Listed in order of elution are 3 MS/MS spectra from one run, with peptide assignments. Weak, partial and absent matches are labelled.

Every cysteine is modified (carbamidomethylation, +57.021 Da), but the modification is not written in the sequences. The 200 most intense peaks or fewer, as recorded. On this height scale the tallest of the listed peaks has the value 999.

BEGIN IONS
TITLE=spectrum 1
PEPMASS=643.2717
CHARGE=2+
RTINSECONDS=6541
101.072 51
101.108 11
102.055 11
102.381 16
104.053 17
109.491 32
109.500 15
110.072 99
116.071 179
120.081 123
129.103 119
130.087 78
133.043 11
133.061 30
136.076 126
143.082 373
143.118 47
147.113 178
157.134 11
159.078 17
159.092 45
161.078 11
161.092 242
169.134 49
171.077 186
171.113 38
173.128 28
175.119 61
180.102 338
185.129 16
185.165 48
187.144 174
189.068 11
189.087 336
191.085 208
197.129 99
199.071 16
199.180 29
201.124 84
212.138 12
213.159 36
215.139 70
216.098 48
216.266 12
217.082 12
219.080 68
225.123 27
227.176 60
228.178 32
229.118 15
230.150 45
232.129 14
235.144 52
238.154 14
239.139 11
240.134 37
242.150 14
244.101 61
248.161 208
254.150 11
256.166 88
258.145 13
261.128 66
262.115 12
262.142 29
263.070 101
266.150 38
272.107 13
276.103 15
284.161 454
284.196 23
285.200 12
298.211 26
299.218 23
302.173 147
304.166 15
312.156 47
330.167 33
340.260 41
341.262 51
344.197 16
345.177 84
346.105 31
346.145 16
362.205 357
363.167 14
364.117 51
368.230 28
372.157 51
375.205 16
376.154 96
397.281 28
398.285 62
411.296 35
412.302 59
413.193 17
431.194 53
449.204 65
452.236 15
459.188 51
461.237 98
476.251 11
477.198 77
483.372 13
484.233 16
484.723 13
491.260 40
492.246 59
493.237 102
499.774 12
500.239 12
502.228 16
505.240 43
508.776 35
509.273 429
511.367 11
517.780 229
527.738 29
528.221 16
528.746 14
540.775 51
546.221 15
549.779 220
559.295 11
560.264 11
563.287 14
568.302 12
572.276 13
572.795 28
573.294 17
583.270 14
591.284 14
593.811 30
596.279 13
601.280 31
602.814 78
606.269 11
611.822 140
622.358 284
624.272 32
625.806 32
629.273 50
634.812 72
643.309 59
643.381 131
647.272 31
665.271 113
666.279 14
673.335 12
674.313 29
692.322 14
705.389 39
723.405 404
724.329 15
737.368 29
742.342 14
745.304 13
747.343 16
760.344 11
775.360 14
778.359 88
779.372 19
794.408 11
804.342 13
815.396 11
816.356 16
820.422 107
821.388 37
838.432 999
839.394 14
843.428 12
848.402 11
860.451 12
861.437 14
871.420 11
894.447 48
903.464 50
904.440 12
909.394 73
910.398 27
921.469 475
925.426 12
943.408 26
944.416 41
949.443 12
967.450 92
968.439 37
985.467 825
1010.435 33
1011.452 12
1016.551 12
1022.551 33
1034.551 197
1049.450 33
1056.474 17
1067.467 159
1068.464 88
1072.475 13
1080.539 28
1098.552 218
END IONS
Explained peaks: 101.108 is Imm-K; 104.053 is Imm-M; 129.103 is y1-H2O; 130.087 is y1-NH3; 133.043 is Imm-C(cam); 147.113 is y1; 159.092 is Imm-W; 191.085 is a2; 219.080 is b2; 262.142 is y2; 276.103 is b3; 431.194 is y3-NH3; 505.240 is y4; 665.271 is y5; 666.279 is y5 M+1; 760.344 is y6-H2O; 778.359 is y6; 909.394 is y7; 910.398 is y7 M+1; 1010.435 is y8; 1049.450 is y9-H2O; 1067.467 is y9; 1068.464 is y9 M+1
Leading candidate: SMGTMICGWDK (prob. 0.90)
Mods: only the fixed ones
Formula: C53H84N14O17S3
Error: -1.0 ppm

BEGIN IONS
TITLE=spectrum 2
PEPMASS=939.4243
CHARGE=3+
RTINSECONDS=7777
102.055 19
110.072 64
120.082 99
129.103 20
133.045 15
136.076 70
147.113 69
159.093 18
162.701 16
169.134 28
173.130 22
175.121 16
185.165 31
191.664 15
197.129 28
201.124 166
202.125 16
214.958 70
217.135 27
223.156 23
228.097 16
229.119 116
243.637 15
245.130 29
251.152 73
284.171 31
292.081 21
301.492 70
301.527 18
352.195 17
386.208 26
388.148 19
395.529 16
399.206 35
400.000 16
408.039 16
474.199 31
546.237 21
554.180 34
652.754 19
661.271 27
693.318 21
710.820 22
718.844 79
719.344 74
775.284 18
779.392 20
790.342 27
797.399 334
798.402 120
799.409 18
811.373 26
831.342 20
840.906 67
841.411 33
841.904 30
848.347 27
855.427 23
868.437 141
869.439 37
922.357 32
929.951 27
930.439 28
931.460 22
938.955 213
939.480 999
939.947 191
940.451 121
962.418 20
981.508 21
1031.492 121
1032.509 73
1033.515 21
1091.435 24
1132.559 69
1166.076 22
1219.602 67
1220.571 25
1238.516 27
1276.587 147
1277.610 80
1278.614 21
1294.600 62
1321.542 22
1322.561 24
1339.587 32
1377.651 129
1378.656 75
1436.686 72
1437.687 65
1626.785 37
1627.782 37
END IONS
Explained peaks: 102.055 is Imm-E; 110.072 is Imm-H; 120.082 is Imm-F; 129.103 is y1-H2O; 133.045 is Imm-C(cam); 136.076 is Imm-Y; 147.113 is y1; 201.124 is a2; 202.125 is a2 M+1; 229.119 is b2; 284.171 is y2; 399.206 is y7++; 779.392 is y7-H2O; 797.399 is y7; 798.402 is y7 M+1; 799.409 is y7 M+2; 848.347 is b8; 868.437 is y8; 869.439 is y8 M+1; 1031.492 is y9; 1032.509 is y19-NH3++; 1091.435 is b10; 1132.559 is y10; 1219.602 is y11; 1238.516 is b11; 1276.587 is y12; 1321.542 is b12-H2O; 1377.651 is y13; 1378.656 is y13 M+1
Leading candidate: VEGDSCSLNEFTVTGSTYAPMGEVHK as its M+1 isotope (prob. 0.99)
Mods: only the fixed ones
Formula: C119H183N31O44S2

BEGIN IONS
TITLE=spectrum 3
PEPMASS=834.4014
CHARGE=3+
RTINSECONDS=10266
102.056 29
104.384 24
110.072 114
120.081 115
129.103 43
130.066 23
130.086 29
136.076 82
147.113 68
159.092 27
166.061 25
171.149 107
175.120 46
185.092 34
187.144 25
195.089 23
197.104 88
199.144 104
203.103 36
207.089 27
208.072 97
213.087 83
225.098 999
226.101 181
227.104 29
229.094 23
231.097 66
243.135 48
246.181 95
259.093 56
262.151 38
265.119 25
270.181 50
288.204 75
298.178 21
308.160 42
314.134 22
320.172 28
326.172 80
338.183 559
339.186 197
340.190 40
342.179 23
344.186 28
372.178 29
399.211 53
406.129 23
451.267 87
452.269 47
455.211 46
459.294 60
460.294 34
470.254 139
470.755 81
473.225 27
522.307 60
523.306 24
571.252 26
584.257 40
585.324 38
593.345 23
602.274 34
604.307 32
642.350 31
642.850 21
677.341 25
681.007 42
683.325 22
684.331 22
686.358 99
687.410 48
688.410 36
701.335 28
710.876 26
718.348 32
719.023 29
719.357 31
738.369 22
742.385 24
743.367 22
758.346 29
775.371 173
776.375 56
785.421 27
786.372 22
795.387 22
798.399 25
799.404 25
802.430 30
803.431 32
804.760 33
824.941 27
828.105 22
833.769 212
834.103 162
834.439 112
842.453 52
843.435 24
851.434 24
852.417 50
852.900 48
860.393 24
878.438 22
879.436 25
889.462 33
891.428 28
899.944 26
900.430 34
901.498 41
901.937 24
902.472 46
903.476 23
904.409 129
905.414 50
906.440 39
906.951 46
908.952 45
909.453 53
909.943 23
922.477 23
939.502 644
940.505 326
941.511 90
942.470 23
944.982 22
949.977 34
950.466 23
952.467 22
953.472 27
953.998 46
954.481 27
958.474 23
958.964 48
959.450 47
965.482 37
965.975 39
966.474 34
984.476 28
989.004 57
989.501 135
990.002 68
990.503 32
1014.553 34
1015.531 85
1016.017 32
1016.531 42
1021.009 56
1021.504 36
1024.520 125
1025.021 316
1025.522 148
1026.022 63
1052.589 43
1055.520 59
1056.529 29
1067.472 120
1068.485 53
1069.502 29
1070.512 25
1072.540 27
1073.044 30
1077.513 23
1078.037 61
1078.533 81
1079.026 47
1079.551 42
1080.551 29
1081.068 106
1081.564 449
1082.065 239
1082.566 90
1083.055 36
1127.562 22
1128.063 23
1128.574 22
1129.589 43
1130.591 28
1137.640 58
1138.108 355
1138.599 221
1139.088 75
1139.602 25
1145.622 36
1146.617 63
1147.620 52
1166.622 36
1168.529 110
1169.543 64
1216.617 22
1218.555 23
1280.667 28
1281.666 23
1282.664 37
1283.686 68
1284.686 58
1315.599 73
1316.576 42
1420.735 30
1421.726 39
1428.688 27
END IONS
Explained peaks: 102.056 is a1; 110.072 is Imm-H; 175.120 is y1; 203.103 is a2; 213.087 is b2-H2O; 231.097 is b2; 262.151 is y2; 326.172 is b3-H2O; 344.186 is b3; 372.178 is internal IEE; 399.211 is y3; 406.129 is internal EEM(ox); 455.211 is b4-H2O; 470.254 is y9++; 470.755 is y9++ M+1; 473.225 is b4; 584.257 is b5-H2O; 602.274 is b5; 683.325 is b6-H2O; 684.331 is b6-H2O M+1; 686.358 is y6; 701.335 is b6; 785.421 is y7; 842.453 is y8; 891.428 is y16-H2O++; 900.430 is y16++; 922.477 is y9-NH3; 939.502 is y9; 940.505 is y9 M+1; 941.511 is y9 M+2; 949.977 is y17++; 1052.589 is y10; 1166.622 is y11; 1316.576 is b11-H2O
Leading candidate: ETIEEVEEM(ox)LN(deam)NLPGVTSVHSR as its M+1 isotope (prob. 0.80); or ETIEEVEEM(ox)LNN(deam)LPGVTSVHSR as its M+1 isotope (prob. 0.10)

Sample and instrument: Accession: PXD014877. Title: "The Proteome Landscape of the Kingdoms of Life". Experimental condition: organism: Gallus gallus; fraction: high-pH fraction 7. Digestion was done with trypsin. MS/MS on Q Exactive, fragmentation by HCD.